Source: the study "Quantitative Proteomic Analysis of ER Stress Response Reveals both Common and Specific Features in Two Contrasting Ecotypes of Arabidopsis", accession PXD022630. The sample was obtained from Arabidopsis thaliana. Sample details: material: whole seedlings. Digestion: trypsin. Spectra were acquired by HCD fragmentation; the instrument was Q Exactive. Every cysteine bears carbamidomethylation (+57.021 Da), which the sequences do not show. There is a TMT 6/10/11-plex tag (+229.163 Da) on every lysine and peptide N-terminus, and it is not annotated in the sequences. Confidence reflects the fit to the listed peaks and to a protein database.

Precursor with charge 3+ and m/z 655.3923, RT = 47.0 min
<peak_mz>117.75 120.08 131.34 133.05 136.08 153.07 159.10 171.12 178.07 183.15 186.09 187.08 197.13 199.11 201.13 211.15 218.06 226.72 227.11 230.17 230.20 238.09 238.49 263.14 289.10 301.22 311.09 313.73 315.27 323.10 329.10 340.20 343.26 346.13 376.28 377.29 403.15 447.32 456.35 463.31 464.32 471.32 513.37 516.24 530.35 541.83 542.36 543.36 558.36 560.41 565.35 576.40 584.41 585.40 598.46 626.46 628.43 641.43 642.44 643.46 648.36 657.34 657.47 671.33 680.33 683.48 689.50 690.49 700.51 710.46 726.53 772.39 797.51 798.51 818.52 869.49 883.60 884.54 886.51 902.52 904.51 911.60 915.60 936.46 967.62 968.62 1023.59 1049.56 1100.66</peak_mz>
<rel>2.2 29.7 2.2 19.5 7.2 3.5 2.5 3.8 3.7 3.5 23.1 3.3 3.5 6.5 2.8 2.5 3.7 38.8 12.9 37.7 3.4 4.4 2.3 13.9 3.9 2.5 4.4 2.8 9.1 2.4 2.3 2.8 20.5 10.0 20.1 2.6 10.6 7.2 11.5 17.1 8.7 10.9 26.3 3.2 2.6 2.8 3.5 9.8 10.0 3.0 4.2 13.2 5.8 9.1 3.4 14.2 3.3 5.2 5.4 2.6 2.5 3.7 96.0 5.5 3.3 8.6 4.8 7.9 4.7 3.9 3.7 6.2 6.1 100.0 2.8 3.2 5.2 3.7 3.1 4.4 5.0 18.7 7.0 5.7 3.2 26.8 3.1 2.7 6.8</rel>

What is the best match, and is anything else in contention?
1) LGALGCTFPEILSK | 99%

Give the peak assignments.
m/z 120.08: imm(F)
m/z 133.05: imm(C(cam))
m/z 230.17: intact tag
m/z 315.27: a1+
m/z 343.26: b1+
m/z 376.28: y1+
m/z 463.31: y2+
m/z 464.32: y2+ isotope
m/z 471.32: b3+
m/z 576.40: y3+
m/z 584.41: b4+
m/z 641.43: b5+
m/z 689.50: y4+
m/z 818.52: y5+
m/z 902.52: b7+
m/z 915.60: y6+
m/z 1049.56: b8+

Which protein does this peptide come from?
Chlorophyll a-b binding protein 2.4, chloroplastic (LHCB2.4, Q9XF87), residues 108 to 121 (not unique: other genes encoding it, 8).

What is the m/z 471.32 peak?
The signal at m/z 471.32 corresponds to b3+, namely the first 3 residues (LGA), charge 1+.

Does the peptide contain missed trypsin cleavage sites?
Zero missed sites.

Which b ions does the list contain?
b1, b3, b4, b5, b7 and b8.